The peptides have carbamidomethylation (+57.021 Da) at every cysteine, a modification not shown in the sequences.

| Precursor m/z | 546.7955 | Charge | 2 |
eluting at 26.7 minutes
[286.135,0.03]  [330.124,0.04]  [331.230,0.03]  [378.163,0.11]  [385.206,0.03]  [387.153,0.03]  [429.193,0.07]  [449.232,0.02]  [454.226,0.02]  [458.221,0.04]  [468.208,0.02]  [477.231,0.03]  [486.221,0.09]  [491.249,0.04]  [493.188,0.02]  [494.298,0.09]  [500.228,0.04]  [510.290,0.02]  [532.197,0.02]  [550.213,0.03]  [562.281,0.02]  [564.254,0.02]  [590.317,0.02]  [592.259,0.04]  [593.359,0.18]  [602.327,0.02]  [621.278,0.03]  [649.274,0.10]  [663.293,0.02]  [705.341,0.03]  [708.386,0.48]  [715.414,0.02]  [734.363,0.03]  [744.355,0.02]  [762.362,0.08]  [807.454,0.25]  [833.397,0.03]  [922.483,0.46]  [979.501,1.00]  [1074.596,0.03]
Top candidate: LGDVDVYIAK
Est. probability: 99%
Modifications: none | Elemental formula: C50H81N11O16 | Theoretical neutral mass: 1091.5863 Da | Mass error: -9.0 ppm | Share of listed intensity explained: 81% | Backbone bonds with an ion: 7 of 9 | Residues the ladder does not order: I8-K10
Marked peaks:
m/z 286.135: b3
m/z 330.124: internal DVD
m/z 331.230: y3
m/z 378.163: internal DVY
m/z 385.206: b4
m/z 429.193: internal DVDV
m/z 477.231: internal VDVY
m/z 491.249: internal DVYI
m/z 494.298: y4
m/z 500.228: b5
m/z 593.359: y5
m/z 708.386: y6
m/z 734.363: a7
m/z 744.355: b7-H2O
m/z 762.362: b7
m/z 807.454: y7
m/z 922.483: y8
m/z 979.501: y9

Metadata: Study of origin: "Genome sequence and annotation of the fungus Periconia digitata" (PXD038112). Organism: Periconia digitata. Proteolysis was carried out with trypsin. These spectra were measured on timsTOF Pro.